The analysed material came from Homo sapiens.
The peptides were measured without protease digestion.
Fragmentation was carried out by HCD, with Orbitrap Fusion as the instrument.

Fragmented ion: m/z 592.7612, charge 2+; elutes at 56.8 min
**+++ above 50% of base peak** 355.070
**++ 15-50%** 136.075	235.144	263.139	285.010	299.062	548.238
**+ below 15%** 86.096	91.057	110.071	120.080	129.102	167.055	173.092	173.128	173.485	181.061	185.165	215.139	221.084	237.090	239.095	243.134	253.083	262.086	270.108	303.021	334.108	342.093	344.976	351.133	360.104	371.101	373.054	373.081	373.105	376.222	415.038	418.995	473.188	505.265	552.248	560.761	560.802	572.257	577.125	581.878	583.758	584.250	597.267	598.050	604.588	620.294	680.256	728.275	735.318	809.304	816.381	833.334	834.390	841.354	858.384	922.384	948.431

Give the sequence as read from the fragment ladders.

The precursor at m/z 592.7612 with charge 2+ has a neutral mass of 1183.508 Da.

The y ions, taken from the C-terminus, build up from water plus a proton (19.018):
y2 237.090: +218.072 = a gap, perhaps A + M(+15.99), or M + S
y3 351.133: +114.043 = N
y? 680.256: +329.123 = a stretch that the mass alone does not identify
y? 809.304: +129.048 = E
y? 922.384: +113.080 = L/I
Last y -> MH+ (whole peptide): 262.13 = a gap, perhaps V + Y

The b series is read from the N-terminus and starts from a proton (1.007):
b2 263.139: +262.132 = a gap, perhaps V + Y
b3 376.222: +113.083 = L/I
b4 505.265: +129.043 = E
b5 620.294: +115.029 = D
b6 735.318: +115.024 = D
b7 834.390: +99.072 = V
b8 948.431: +114.041 = N
Interval from the last b ion to the full peptide (MH+ less H2O): 218.07 = a gap, perhaps A + M(+15.99), or M + S

What the steps support is [262.132 Da]LEDDVN[218.072 Da]; they leave the rest open. L is written for L/I.

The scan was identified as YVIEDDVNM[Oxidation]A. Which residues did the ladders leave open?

Gap 262.132 -> YV (262.132)
Gap 218.072 -> M[Oxidation]A (218.073)
Calculated mass 1183.507 Da; observed 1183.508 Da.

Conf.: 0.99
Assignments:
237.09: y2
351.13: y3
680.26: y6
809.30: y7
922.38: y8
263.14: b2
376.22: b3
505.27: b4
620.29: b5
735.32: b6
834.39: b7
948.43: b8
173.09: y2-CH4SO
334.11: y3-NH3
858.38: y8-CH4SO
816.38: b7-H2O
235.14: a2
560.76: precursor-CH4SO 2+
583.76: precursor-H2O 2+
584.25: precursor-NH3 2+
342.09: int. EDD-H2O
360.10: int. EDD
473.19: int. IEDD
86.10: imm. L/I
136.08: imm. Y